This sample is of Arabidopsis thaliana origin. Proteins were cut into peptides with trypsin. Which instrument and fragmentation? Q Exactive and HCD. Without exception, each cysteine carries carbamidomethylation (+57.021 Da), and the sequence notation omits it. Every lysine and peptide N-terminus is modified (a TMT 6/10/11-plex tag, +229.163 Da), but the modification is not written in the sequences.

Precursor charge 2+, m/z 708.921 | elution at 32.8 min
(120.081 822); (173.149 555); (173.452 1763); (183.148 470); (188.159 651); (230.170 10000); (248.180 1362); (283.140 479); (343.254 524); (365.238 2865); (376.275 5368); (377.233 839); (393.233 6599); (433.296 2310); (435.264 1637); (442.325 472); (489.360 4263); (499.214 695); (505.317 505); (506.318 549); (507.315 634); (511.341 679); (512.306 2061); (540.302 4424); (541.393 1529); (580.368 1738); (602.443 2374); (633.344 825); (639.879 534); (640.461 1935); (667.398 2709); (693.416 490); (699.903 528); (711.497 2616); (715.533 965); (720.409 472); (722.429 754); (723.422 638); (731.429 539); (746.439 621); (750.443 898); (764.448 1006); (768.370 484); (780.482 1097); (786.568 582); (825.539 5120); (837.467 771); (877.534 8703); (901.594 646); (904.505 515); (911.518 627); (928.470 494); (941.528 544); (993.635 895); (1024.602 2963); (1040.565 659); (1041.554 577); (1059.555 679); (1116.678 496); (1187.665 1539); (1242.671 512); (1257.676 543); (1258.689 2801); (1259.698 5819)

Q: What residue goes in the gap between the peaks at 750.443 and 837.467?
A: It works out to 87.024, which fits serine (S) (residue mass 87.032).

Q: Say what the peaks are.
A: y1 +K at 376.275, y2 +G at 433.296, y3 +F at 580.368, y4 +S at 667.398, y5 +L at 780.482, y6 +P at 877.534, y7 +F at 1024.602, b1 +Y at 393.233, b2 +F at 540.302, b4 +PL at 750.443, b5 +S at 837.467, b7 +FG at 1041.554, a1 at 365.238, a2 at 512.306, Imm-F at 120.081, cleaved tag at 230.170

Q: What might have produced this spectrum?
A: YFPLSFGK
Match confidence: 99%

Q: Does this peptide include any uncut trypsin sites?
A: The peptide contains none.

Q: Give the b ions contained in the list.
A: b1, b2, b4, b5 and b7.